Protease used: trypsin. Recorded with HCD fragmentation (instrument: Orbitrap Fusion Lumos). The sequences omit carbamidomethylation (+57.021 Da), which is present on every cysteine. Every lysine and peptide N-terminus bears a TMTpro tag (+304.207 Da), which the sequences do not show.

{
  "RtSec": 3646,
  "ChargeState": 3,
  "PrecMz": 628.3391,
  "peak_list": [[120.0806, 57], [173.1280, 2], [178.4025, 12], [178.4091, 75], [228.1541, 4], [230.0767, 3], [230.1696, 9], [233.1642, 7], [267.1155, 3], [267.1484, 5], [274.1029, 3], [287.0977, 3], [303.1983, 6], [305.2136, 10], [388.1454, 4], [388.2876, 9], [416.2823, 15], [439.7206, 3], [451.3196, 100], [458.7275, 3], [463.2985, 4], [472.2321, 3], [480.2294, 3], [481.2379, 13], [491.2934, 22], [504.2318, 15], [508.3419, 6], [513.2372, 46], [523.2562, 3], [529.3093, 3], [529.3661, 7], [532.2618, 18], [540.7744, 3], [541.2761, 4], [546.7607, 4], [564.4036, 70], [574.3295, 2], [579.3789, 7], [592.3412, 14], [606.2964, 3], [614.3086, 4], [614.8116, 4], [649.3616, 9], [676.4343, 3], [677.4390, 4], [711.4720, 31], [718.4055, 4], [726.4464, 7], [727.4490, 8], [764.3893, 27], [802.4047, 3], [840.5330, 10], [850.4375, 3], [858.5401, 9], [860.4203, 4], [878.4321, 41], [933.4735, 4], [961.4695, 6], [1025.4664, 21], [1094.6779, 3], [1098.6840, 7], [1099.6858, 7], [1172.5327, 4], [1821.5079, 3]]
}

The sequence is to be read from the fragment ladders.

Neutral mass 1881.995 Da (precursor m/z 628.3391, 3+).

Series: y; read from: C-terminus; start: water plus a proton (19.018):
y1 451.3196: +432.3018 = K(+304.21)
y2 564.4036: +113.0840 = L/I
y3 711.4720: +147.0684 = F
y4 858.5401: +147.0681 = F
Final y -> MH+: 1024.46 = a stretch that the mass alone does not identify

b ladder from the N-terminus, baseline proton = 1.007:
b1 491.2934: +490.2861 = W with the terminal +304.21
b2 592.3412: +101.0478 = T
b3 649.3616: +57.0204 = G
b4 764.3893: +115.0277 = D
b5 878.4321: +114.0428 = N
b6 1025.4664: +147.0343 = M(+15.99)
b7 1172.5327: +147.0663 = F
MH+ - H2O - last b ion: 692.46 = a stretch that the mass alone does not identify

WTGDNM[Oxidation]FFIK is the matched peptide, and its calculated mass is 1881.994 Da. Telling L from I takes more than these masses.

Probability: 0.99
Fragment assignments: 451.3196 y1; 564.4036 y2; 711.4720 y3; 858.5401 y4; 491.2934 b1; 592.3412 b2; 649.3616 b3; 764.3893 b4; 878.4321 b5; 1025.4664 b6; 1172.5327 b7; 840.5330 y4-H2O; 574.3295 b2-H2O; 860.4203 b5-H2O; 961.4695 b6-CH4SO; 463.2985 a1; 850.4375 a5; 230.0767 internal DN; 274.1029 internal TGD; 287.0977 internal GDN; 388.1454 internal TGDN; 120.0806 imm(F); 305.2136 cleaved tag